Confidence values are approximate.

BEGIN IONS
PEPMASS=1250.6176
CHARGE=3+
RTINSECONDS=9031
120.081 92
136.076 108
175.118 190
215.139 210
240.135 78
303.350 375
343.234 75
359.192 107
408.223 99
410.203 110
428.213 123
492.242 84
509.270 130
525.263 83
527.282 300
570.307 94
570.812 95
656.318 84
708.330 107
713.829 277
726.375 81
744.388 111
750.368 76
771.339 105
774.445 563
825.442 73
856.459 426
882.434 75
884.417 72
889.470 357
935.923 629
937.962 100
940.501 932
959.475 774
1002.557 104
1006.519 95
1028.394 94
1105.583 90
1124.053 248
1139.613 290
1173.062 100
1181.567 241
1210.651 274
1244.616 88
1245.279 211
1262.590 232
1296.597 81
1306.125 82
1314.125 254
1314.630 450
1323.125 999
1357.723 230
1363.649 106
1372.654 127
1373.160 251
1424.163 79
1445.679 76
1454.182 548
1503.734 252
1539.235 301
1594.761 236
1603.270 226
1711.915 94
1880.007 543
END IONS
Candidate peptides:
#1 GSITSVQAVYVPADDLTDPAPASVFAHLDATTVLNR + a calcium ion in place of two protons (+37.947 Da) (site open) [probable]
Measured neutral mass: 3748.831 Da
Peak annotations:
y1	175.118
y7	774.445
y8	889.470
y9	1002.557
y10	1139.613
y10 2+	570.307
y11	1210.651
y12	1357.723
y16	1711.915
y16 2+	856.459
y18	1880.007
y18 2+	940.501
y21 2+	1124.053
y22 2+	1181.567
y25 2+	1323.125
y26 2+	1372.654
y27 2+	1454.182
y29 2+	1539.235
y30 2+	1603.270
b4	359.192
b8	744.388
b10	1006.519
b11	1105.583
b15	1503.734
y22-NH3 2+	1173.062
y25-H2O 2+	1314.125
y26-H2O 2+	1363.649
y27-NH3 2+	1445.679
y30-NH3 2+	1594.761
b3-H2O	240.135
b5-H2O	428.213
b6-H2O	527.282
b7-NH3	656.318
b8-H2O	726.375
b9-H2O	825.442
p-H2O 3+	1244.616
int(IT)	215.139
immonium F	120.081
immonium Y	136.076
y10 2+ isotope	570.812
y25-H2O 2+ isotope	1314.630
y26 2+ isotope	1373.160

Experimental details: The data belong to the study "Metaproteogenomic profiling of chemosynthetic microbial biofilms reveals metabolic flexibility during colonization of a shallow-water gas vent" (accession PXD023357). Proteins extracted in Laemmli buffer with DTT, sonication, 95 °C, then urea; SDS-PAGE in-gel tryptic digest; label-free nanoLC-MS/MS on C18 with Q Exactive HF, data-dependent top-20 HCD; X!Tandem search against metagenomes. Sample conditions: organism: microbial mat metagenome (Epsilon- and Gammaproteobacteria); material: filamentous microbial biofilm; setting: shallow-water marine gas vent, about 3 m depth; extract: total protein, Laemmli buffer and urea, in-gel trypsin digest; method: label-free nanoLC-MS/MS, C18, Q Exactive HF, data-dependent acquisition. The enzyme used for digestion was trypsin.